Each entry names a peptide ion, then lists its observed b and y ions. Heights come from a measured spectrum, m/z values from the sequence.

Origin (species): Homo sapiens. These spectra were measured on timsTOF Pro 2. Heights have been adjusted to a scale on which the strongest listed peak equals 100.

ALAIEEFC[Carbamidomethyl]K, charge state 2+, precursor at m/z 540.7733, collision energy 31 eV
```
- 307.1435 (51.3) y(2)
- 369.2496 (44.4) b(4)
- 454.2119 (87.9) y(3)
- 583.2545 (24.6) y(4)
- 712.2971 (88.8) y(5)
- 825.3811 (91.8) y(6)
- 896.4182 (100.0) y(7)
- 1009.5023 (32.8) y(8)
```

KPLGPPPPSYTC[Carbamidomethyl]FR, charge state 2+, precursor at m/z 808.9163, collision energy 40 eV
```
- 339.2391 (100.0) b(3)
- 396.2605 (56.8) b(4)
- 493.3133 (87.1) b(5)
- 746.3290 (51.0) y(5)
- 1027.4666 (41.9) y(8)
- 1124.5193 (61.3) y(9)
- 1135.6146 (50.3) b(11)
- 1221.5721 (32.9) y(10)
- 1278.5936 (41.3) y(11)
```

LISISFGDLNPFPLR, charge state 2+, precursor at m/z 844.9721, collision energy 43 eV
```
- 314.2074 (74.7) b(3)
- 427.2915 (77.5) b(4)
- 514.3235 (57.2) b(5)
- 629.3770 (100.0) y(5)
- 743.4199 (56.5) y(6)
- 856.5040 (87.0) y(7)
- 1028.5524 (60.2) y(9)
- 1262.6528 (58.0) y(11)
```

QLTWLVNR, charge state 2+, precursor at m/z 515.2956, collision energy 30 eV
```
- 289.1619 (69.2) y(2)
- 343.1976 (41.9) b(3)
- 388.2303 (100.0) y(3)
- 501.3144 (46.0) y(4)
- 642.3610 (46.5) b(5)
- 687.3937 (74.8) y(5)
- 788.4413 (71.7) y(6)
- 855.4723 (49.5) b(7)
- 901.5254 (32.8) y(7)
```

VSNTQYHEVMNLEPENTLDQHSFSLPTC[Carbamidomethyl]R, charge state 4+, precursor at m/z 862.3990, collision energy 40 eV
```
- 440.7209 (49.3) y(7)^2+
- 480.2145 (72.9) b(8)^2+
- 529.7487 (58.0) b(9)^2+
- 533.2501 (51.2) y(4)
- 595.2690 (59.9) b(10)^2+
- 652.2904 (43.5) b(11)^2+
- 708.8325 (57.5) b(12)^2+
- 730.8512 (100.0) y(12)^2+
- 733.3661 (41.1) y(6)
- 781.3750 (46.9) y(13)^2+
- 830.3792 (36.2) b(7)
- 838.3965 (58.9) y(14)^2+
- 880.4346 (35.3) y(7)
- 902.9178 (32.9) y(15)^2+
- 951.4442 (89.4) y(16)^2+
- 959.4218 (10.1) b(8)
- 967.4666 (72.0) y(8)
- 1058.4901 (46.4) b(9)
- 1104.5255 (27.5) y(9)
- 1189.5306 (40.1) b(10)
- 1303.5736 (24.6) b(11)
- 1545.7002 (36.7) b(13)
```